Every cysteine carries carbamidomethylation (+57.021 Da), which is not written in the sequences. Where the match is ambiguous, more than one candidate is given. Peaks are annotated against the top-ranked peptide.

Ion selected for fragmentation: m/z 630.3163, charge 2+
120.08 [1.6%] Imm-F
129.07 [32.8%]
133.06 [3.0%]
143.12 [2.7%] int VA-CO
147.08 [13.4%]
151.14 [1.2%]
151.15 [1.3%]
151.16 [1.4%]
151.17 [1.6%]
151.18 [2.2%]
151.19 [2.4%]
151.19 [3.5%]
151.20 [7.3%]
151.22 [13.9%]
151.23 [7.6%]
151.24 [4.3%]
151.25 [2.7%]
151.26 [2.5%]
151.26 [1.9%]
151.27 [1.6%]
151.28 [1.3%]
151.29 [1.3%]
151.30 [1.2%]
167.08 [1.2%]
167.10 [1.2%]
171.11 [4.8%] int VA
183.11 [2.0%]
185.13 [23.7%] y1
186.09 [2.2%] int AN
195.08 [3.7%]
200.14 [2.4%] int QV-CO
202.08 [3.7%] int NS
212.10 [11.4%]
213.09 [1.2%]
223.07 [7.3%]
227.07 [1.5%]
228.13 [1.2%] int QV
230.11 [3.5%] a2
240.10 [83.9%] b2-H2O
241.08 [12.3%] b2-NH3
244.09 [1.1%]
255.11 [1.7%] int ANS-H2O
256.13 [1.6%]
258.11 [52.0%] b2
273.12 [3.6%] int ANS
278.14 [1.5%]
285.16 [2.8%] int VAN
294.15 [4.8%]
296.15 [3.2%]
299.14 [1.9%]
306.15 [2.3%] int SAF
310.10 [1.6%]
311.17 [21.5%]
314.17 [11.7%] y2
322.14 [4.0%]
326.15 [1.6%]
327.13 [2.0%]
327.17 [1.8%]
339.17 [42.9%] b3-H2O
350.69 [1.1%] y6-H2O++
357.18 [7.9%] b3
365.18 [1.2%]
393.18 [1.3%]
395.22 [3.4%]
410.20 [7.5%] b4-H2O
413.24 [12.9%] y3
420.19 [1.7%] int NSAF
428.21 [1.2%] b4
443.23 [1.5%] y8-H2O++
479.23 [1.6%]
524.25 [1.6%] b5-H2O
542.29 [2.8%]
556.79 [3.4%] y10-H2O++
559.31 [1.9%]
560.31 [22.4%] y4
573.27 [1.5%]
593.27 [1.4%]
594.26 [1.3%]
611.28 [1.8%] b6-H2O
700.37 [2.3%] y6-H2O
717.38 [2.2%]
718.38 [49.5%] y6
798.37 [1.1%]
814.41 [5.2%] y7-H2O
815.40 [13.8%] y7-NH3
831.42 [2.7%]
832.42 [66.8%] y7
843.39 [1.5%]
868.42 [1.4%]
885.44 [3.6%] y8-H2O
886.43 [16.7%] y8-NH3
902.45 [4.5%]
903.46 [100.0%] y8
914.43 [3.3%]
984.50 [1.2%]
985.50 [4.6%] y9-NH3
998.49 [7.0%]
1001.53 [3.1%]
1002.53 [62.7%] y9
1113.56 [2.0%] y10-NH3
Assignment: EQVANSAFVER[Label:13C(6)15N(4)]
P(correct): 99%
Chemical formula: C47[13C]6H84N12[15N]4O19 | Theoretical neutral mass: 1258.6181 Da | Intensity explained: 74% | Residues whose order the peaks leave open: E1-Q2, S6-A7

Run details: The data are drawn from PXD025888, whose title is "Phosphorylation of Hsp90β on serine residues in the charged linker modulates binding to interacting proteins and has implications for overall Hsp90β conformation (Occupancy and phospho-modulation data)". Material from Homo sapiens was analysed. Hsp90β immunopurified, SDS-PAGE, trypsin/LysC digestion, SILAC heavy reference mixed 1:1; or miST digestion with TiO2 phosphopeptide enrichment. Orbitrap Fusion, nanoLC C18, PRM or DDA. Instrument used: Orbitrap Fusion.